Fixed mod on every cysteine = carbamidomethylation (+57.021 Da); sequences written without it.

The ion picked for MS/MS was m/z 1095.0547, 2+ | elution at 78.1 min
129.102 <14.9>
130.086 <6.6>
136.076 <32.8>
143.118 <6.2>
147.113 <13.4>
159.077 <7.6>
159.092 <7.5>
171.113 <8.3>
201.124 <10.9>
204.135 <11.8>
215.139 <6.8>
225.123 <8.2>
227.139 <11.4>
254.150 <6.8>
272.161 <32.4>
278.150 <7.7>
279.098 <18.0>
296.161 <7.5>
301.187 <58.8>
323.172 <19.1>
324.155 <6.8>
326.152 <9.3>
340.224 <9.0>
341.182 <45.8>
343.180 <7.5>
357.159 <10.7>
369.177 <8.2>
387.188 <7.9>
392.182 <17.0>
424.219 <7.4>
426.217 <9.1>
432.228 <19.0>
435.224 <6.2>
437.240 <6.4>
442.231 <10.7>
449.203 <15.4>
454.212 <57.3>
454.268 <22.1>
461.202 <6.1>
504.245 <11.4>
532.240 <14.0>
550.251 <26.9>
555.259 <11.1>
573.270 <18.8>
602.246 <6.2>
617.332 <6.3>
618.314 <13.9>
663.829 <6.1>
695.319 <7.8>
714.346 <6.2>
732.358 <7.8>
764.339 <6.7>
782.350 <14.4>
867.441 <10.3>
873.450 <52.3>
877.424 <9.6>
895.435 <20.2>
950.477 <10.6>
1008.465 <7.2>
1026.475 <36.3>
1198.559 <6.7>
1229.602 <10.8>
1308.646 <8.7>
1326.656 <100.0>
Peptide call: TGLYDISLPPMQPGSSIMPGK
Confidence in the match: 99%
Mods: none | Calculated monoisotopic mass: 2188.0908 Da | Precursor error: +1.8 ppm | Backbone bonds with an ion: 11 of 20
Fragment ions:
129.102: y1-H2O
130.086: y1-NH3
136.076: Imm-Y
143.118: GL-CO internal
147.113: y1
159.077: b2
171.113: GL internal
201.124: IS internal
204.135: y2
254.150: b3-H2O
272.161: b3
279.098: YD internal
301.187: y3
326.152: PPM internal
357.159: PMQ internal
392.182: LYD internal
432.228: y4
435.224: b4
442.231: PGSSI internal
449.203: GLYD internal
454.212: PPMQ internal
532.240: b5-H2O
550.251: b5
573.270: PGSSIM internal
663.829: y13^2
732.358: b7-H2O
873.450: y9
950.477: y18-H2O^2
1229.602: y12
1308.646: y13-H2O
1326.656: y13

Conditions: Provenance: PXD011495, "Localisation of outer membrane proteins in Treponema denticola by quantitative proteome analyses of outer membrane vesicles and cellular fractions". Organism of origin: Treponema denticola ATCC 35405. The sample: strain: ATCC 35405. Proteins were digested with trypsin. Peptides were fragmented with HCD and the spectra were recorded on Q Exactive.